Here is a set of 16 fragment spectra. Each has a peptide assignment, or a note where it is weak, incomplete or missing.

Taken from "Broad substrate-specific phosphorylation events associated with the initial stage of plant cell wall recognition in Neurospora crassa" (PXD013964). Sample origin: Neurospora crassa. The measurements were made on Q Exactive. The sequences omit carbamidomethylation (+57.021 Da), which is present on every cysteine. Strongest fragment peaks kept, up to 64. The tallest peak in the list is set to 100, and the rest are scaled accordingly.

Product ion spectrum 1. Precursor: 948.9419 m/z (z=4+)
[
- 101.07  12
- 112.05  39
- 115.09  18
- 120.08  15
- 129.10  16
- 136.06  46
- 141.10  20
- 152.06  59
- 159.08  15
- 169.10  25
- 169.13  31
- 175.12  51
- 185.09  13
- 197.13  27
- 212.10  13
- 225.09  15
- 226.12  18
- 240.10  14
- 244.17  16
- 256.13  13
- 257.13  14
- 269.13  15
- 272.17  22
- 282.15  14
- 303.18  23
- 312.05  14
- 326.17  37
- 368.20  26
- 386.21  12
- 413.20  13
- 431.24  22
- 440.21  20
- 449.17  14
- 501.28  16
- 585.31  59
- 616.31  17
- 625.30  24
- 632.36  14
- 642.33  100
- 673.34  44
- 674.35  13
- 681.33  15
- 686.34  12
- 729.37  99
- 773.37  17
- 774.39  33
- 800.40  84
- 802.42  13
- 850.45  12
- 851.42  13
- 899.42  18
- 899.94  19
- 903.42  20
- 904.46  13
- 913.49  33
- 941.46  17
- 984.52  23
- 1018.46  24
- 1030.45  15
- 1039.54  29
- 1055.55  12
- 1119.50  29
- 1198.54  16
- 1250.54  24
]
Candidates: unknown

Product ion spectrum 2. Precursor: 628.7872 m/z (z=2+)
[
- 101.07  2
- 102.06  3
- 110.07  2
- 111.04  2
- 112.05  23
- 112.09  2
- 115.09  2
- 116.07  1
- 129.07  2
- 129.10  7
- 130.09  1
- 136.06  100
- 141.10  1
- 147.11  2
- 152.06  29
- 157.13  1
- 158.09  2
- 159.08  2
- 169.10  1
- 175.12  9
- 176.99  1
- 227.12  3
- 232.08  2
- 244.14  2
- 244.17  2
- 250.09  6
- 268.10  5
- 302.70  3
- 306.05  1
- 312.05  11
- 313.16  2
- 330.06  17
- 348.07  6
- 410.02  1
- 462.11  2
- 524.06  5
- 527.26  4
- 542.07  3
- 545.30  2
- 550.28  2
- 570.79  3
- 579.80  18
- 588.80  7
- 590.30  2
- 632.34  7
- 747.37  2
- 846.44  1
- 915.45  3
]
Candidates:
1. SRS(+79.97)VDSPSSVR - 0.95
PTMs: phosphorylation on S3
Formula: C46H82N17O22P
Peak labels:
ion	m/z
Imm-R-NH3	112.09
y1-NH3	158.09
y1	175.12
b2-NH3	227.12
b2	244.14
b3-H3PO4	313.16
b5-H3PO4	527.26
y5	545.30
precursor-H3PO4^2	579.80
y6	632.34
y7	747.37
y8	846.44
y9-H3PO4	915.45

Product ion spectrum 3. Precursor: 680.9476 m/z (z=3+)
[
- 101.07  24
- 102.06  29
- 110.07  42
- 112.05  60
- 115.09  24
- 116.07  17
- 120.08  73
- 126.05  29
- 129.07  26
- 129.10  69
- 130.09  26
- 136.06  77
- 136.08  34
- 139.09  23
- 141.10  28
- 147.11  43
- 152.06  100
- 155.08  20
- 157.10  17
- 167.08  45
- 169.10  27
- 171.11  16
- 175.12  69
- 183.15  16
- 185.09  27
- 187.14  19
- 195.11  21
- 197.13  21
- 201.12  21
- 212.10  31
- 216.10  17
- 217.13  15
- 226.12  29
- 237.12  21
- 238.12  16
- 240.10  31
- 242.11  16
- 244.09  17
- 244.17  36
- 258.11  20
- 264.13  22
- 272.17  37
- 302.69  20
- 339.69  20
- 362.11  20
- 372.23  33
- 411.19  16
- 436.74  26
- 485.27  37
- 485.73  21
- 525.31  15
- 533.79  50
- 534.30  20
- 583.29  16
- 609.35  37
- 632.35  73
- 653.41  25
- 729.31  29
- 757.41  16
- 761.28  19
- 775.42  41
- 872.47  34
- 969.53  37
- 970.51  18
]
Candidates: none found

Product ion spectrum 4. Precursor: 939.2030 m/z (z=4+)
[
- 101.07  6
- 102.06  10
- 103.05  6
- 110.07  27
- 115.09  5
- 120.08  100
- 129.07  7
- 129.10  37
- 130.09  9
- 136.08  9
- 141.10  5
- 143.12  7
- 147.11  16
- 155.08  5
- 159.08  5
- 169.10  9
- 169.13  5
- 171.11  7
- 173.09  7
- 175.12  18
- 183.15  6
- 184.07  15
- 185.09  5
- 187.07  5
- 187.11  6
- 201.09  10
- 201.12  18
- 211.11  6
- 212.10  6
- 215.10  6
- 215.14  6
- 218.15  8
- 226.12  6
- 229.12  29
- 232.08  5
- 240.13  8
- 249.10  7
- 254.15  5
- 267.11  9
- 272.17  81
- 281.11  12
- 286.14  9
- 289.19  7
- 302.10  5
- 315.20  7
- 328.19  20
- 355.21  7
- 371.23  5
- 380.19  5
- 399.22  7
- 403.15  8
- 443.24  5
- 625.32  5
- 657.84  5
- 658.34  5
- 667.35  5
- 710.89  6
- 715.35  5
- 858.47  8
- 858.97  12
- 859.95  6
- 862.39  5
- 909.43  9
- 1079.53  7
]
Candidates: not identified

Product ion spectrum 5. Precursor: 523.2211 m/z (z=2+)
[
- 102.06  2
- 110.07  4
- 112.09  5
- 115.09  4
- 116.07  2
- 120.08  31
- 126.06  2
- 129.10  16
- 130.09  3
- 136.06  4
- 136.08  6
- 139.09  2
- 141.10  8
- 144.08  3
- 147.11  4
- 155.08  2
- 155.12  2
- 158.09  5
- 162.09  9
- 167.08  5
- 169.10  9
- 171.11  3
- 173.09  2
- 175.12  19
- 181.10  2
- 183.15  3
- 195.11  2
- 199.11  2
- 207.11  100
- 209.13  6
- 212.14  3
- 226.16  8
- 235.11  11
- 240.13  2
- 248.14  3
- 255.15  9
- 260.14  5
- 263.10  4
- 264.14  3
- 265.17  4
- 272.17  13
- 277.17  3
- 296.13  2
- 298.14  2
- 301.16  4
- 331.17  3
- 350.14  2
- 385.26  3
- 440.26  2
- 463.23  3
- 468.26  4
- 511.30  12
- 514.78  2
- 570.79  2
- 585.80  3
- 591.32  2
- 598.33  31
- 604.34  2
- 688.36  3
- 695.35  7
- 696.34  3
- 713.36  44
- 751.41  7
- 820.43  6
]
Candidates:
1. SFDSGS(+79.97)LPR - 0.75
2. SFDS(+79.97)GSLPR - 0.20
Positional isomers that this scan does not fully resolve.
Peak labels (best match):
ion	m/z
Imm-R-NH3	112.09
Imm-F	120.08
y1-NH3	158.09
y1	175.12
a2	207.11
b2	235.11
y2-NH3	255.15
FD internal	263.10
y2	272.17
b3	350.14
y3	385.26
y5-H3PO4	511.30
y6-H3PO4	598.33
y7-H3PO4	713.36

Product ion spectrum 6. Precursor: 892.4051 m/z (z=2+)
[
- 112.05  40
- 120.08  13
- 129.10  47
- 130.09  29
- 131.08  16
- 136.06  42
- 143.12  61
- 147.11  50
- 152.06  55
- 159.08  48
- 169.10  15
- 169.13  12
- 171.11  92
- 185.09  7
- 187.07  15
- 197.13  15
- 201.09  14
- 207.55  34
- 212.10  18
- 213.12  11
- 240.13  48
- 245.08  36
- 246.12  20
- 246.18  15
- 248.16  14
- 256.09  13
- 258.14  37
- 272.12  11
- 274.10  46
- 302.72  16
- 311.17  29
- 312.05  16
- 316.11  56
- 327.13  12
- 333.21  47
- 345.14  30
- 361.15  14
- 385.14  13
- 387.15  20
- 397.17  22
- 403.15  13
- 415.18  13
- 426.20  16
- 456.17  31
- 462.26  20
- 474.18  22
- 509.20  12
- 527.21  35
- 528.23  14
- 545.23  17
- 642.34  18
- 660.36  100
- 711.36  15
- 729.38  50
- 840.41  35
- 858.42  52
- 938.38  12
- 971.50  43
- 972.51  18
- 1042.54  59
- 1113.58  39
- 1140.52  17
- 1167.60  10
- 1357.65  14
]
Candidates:
1. VASADEAALES(+79.97)PTESVK - 0.98
PTMs: phosphorylation on S11
Formula: C71H119N18O33P
Peak labels:
ion	m/z
y1-H2O	129.10
y1-NH3	130.09
AS-CO internal	131.08
a2	143.12
y1	147.11
AS internal	159.08
b2	171.11
AD internal	187.07
EA internal	201.09
b3-H2O	240.13
DE internal	245.08
y2	246.18
SAD-H2O internal	256.09
b3	258.14
EAA internal	272.12
SAD internal	274.10
b4-H2O	311.17
ADE internal	316.11
y3	333.21
ASAD internal	345.14
ADEA internal	387.15
SADE internal	403.15
PTES internal	415.18
b5-H2O	426.20
y4	462.26
y6-H2O	642.34
y6	660.36
y7-H3PO4	729.38
y8-H3PO4	858.42
y8-H2O	938.38
y9-H3PO4	971.50
y9-H3PO4 isotope	972.51
y10-H3PO4	1042.54
y11-H3PO4	1113.58
y10	1140.52
y13-H3PO4	1357.65

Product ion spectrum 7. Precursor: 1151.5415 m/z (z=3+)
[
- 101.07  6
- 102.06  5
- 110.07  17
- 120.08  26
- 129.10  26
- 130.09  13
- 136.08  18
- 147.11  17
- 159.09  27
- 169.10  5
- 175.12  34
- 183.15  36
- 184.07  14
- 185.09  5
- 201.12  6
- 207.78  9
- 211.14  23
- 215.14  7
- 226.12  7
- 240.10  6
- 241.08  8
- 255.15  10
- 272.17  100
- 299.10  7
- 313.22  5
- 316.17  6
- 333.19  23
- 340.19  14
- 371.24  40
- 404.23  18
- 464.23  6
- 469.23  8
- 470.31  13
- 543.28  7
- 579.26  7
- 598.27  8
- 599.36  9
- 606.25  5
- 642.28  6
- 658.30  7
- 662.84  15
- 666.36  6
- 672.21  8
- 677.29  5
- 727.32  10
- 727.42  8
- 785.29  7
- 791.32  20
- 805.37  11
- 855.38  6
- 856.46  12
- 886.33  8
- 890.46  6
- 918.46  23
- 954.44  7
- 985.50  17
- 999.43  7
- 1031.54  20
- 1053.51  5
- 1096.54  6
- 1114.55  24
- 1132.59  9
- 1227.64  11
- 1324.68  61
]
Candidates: none found

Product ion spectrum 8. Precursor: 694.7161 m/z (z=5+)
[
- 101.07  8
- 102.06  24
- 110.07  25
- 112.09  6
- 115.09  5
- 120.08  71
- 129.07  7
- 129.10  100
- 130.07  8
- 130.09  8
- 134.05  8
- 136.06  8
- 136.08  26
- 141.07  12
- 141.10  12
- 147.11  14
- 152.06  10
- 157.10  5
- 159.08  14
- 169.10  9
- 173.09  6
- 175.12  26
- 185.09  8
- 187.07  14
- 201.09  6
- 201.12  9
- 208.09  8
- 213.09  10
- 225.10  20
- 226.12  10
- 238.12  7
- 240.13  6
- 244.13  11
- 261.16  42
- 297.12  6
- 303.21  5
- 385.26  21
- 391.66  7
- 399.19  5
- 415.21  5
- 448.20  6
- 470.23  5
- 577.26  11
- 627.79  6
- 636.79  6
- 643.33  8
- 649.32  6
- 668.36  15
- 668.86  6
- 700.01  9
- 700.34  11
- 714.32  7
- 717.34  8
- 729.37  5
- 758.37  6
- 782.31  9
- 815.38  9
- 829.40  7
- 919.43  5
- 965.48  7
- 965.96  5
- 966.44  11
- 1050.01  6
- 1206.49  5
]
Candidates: not identified

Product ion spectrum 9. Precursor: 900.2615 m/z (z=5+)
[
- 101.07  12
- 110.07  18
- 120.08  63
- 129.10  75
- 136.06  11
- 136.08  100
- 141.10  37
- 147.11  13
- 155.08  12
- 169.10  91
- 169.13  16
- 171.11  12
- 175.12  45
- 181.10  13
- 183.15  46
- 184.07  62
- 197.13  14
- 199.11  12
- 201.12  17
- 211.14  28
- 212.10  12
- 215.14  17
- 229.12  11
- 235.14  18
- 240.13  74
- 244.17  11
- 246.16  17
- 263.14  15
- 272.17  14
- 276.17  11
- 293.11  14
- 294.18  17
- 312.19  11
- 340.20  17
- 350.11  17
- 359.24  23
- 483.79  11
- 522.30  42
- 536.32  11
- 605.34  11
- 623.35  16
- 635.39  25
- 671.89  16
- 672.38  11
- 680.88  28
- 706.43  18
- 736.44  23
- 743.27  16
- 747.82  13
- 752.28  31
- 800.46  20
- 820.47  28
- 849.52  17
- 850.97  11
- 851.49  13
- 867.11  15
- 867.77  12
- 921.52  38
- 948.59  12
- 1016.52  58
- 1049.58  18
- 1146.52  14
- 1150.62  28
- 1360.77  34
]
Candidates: unknown

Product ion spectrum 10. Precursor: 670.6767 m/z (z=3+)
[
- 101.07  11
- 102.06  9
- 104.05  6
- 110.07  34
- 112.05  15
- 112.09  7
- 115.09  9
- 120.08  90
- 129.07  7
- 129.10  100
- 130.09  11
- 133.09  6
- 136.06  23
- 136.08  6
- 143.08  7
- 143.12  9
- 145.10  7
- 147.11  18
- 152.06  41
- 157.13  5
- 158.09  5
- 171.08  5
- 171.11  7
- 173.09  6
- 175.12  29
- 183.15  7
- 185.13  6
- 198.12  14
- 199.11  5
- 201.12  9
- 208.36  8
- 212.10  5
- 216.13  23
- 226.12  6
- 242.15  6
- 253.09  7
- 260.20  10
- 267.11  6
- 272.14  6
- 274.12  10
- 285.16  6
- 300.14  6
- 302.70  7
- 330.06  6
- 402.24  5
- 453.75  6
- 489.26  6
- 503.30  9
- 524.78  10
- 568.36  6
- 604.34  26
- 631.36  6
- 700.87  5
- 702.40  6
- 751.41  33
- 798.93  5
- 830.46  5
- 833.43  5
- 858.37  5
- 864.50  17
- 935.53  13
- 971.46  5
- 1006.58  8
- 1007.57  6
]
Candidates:
1. SKS(+79.97)KVHEQAALFTTLNR - 0.65
2. S(+79.97)KSKVHEQAALFTTLNR - 0.30
Positional isomers that this scan does not fully resolve.
Peak labels (best match):
ion	m/z
Imm-Q	101.07
Imm-E	102.06
Imm-H	110.07
Imm-R-NH3	112.09
Imm-F	120.08
b3-H3PO4^2	143.08
AL-CO internal	157.13
y1-NH3	158.09
y1	175.12
AL internal	185.13
b2-H2O	198.12
b2-NH3	199.11
b2	216.13
HE internal	267.11
y2-NH3	272.14
b3-H3PO4	285.16
y3	402.24
b8-H3PO4^2	453.75
b9-H3PO4^2	489.26
y4	503.30
b10-H3PO4^2	524.78
y5	604.34
y12^2	700.87
y6	751.41
y7	864.50
y8	935.53
y9	1006.58
y9 isotope	1007.57

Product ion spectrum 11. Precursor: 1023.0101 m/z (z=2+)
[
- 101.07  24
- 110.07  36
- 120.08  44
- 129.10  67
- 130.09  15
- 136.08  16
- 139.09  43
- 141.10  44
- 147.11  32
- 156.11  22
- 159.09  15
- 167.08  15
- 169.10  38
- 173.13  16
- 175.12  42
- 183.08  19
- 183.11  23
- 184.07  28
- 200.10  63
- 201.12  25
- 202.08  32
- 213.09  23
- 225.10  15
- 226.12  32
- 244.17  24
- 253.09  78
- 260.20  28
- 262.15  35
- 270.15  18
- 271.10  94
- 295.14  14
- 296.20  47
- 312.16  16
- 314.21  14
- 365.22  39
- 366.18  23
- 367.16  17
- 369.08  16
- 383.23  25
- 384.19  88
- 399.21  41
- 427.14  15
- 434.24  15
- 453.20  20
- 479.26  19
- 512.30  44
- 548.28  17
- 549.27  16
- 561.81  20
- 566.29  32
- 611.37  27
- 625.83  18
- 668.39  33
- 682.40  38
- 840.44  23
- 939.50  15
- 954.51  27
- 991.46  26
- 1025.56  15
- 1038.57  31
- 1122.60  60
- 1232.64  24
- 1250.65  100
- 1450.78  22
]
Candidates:
1. NSS(+79.97)LLSLPDVVGDRHDLK - 0.90
2. NS(+79.97)SLLSLPDVVGDRHDLK - 0.05
Positional isomers that this scan does not fully resolve.
PTMs: phosphorylation on S3
Formula: C84H142N25O32P
Peak labels (best match):
ion	m/z
Imm-H	110.07
y1-H2O	129.10
y1-NH3	130.09
y1	147.11
b2-H2O	184.07
b2	202.08
y2	260.20
b3-H3PO4	271.10
LLS-H2O internal	296.20
PDV internal	312.16
LLS internal	314.21
HDL internal	366.18
b3	369.08
b4-H3PO4	384.19
y11^2	625.83
y5	668.39
y7	840.44
y8	939.50
y9	1038.57
y11-H2O	1232.64
y11	1250.65
y13	1450.78

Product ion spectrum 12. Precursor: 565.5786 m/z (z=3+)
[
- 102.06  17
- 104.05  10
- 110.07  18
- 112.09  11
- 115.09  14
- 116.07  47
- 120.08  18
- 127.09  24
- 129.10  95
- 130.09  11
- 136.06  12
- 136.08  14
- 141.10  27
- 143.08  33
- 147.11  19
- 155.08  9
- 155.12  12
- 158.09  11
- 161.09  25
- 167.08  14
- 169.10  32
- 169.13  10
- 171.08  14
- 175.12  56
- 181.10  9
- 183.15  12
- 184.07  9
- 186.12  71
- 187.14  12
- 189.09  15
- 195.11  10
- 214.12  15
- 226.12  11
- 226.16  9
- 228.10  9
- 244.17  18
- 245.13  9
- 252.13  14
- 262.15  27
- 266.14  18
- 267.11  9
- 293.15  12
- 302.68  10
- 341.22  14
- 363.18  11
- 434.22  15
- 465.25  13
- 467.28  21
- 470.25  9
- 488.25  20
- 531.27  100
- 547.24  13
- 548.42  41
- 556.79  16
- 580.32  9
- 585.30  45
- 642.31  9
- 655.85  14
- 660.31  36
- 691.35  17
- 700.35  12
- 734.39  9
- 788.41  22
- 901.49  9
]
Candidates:
1. STS(+79.97)S(+79.97)ASLLKEPAGMR - 0.25
2. STSS(+79.97)AS(+79.97)LLKEPAGMR - 0.25
3. STS(+79.97)SAS(+79.97)LLKEPAGMR - 0.15
4. S(+79.97)TSS(+79.97)ASLLKEPAGMR - 0.10
Positional isomers that this scan does not fully resolve.
Peak labels (best match):
ion	m/z
Imm-E	102.06
Imm-M	104.05
Imm-R-NH3	112.09
y1-NH3	158.09
a2	161.09
b2-H2O	171.08
y1	175.12
b2	189.09
PAG internal	226.12
y5^2	266.14
y3	363.18
y4	434.22
y5	531.27
y6-H2O	642.31
y6	660.31
y7	788.41
y8	901.49

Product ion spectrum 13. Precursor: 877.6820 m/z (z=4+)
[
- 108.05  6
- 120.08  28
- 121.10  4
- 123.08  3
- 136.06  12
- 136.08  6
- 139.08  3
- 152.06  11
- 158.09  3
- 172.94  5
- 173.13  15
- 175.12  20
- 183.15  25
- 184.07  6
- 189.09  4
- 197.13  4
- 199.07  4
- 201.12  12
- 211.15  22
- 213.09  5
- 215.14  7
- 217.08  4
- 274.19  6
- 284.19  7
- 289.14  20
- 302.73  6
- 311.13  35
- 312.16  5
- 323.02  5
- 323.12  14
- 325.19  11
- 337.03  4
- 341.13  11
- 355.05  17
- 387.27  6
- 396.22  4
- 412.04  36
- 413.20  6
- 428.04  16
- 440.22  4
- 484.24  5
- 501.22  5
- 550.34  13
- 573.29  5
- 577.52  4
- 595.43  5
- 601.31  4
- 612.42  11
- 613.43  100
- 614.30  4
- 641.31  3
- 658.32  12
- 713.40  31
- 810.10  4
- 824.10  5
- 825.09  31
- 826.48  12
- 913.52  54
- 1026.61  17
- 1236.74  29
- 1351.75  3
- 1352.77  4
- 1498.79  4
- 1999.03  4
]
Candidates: unidentified

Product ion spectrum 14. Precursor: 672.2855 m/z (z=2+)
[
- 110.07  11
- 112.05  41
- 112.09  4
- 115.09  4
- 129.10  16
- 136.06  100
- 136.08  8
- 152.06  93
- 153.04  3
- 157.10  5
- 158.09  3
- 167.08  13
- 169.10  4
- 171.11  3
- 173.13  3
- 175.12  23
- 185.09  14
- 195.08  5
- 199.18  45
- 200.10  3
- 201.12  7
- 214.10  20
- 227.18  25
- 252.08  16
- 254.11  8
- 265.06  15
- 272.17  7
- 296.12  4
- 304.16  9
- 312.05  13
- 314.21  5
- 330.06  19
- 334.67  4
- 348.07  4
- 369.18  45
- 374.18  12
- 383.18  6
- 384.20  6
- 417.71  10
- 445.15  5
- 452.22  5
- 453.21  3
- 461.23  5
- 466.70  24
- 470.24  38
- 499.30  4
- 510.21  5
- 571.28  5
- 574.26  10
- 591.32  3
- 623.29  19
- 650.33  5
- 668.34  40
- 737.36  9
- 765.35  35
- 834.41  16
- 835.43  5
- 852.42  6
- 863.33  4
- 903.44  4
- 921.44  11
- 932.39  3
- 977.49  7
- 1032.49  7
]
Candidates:
1. IISPS(+79.97)PTPS(+79.97)ER - 0.45
2. IIS(+79.97)PSPTPS(+79.97)ER - 0.40
3. IISPS(+79.97)PT(+79.97)PSER - 0.05
4. IIS(+79.97)PSPT(+79.97)PSER - 0.05
Positional isomers that this scan does not fully resolve.
Peak labels (best match):
ion	m/z
Imm-R-NH3	112.09
y1-NH3	158.09
y1	175.12
a2	199.18
b2	227.18
y2	304.16
b3	314.21
y6-H3PO4^2	334.67
y8-H3PO4^2	466.70
y4-H3PO4	470.24
y9-H3PO4^2	510.21
y5-H3PO4	571.28
precursor-H3PO4^2	623.29
y6-H3PO4	668.34
y8-H3PO4	932.39

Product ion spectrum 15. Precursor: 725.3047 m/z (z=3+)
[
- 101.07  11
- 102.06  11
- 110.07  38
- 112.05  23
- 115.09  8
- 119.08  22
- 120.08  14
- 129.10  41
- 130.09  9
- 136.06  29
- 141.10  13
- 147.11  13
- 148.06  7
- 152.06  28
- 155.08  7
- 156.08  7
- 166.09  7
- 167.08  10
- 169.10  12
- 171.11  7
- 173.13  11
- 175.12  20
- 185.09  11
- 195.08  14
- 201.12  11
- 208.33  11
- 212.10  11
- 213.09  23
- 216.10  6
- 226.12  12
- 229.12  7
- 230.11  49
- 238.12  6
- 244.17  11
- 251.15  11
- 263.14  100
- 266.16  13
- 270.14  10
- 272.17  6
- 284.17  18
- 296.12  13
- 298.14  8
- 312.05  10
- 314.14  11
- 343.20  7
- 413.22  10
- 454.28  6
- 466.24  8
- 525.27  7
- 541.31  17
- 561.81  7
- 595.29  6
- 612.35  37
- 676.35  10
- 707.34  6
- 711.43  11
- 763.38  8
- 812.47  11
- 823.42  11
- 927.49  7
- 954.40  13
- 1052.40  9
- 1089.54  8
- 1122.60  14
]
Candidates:
1. TQIKDS(+79.97)DS(+79.97)DPDTVASGLHK - 0.99
PTMs: phosphorylation on S6 and phosphorylation on S8
Formula: C83H138N24O40P2
Peak labels:
ion	m/z
Imm-Q	101.07
Imm-H	110.07
y1-H2O	129.10
y1-NH3	130.09
y1	147.11
b2-H2O	212.10
b2-NH3	213.09
ASG internal	216.10
b2	230.11
y2-H2O	266.16
y2	284.17
PDT-H2O internal	296.12
PDT internal	314.14
b3	343.20
y4	454.28
y5	541.31
y6	612.35
y7	711.43
y8	812.47
y9	927.49
b9-H3PO4	1052.40

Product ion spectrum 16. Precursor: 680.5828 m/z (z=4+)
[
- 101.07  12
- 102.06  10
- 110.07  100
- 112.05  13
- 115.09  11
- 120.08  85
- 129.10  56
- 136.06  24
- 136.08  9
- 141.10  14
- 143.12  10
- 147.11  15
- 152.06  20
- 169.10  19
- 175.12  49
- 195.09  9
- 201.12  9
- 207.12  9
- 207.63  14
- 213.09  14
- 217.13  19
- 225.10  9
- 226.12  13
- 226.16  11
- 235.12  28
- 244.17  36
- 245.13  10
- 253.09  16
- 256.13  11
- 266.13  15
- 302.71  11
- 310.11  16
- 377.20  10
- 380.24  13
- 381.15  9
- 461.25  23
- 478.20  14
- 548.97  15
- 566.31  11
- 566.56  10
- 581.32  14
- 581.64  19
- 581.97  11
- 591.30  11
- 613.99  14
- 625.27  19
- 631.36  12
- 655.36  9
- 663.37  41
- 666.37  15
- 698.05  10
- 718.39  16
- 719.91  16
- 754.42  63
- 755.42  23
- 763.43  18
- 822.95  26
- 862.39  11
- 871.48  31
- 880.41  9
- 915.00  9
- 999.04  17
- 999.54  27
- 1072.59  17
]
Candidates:
1. FPDHGAPASPHS(+79.97)LPRPSGLSGISQAR - 0.85
2. FPDHGAPAS(+79.97)PHSLPRPSGLSGISQAR - 0.10
Positional isomers that this scan does not fully resolve.
PTMs: phosphorylation on S12
Formula: C115H180N37O38P
Peak labels (best match):
ion	m/z
Imm-Q	101.07
Imm-H	110.07
Imm-F	120.08
AP-CO internal	141.10
AP internal	169.10
y1	175.12
HG internal	195.09
LS internal	201.12
PH-CO internal	207.12
PD internal	213.09
a2	217.13
DH-CO internal	225.10
GAP internal	226.12
PH internal	235.12
b2	245.13
DH internal	253.09
PAS internal	256.13
HGA internal	266.13
DHG internal	310.11
DHGA internal	381.15
y4	461.25
y16^3	581.64
y16^3 isotope	581.97
y17^3	613.99
b6	625.27
y6	631.36
y13^2	663.37
y7	718.39
y14^2	719.91
y15-H3PO4^2	754.42
y16-H3PO4^2	822.95
b9-H2O	862.39
y9-NH3	871.48
b9	880.41
y18-H3PO4^2	915.00
y20-H3PO4^2	999.04
y20-H3PO4^2 isotope	999.54
y11	1072.59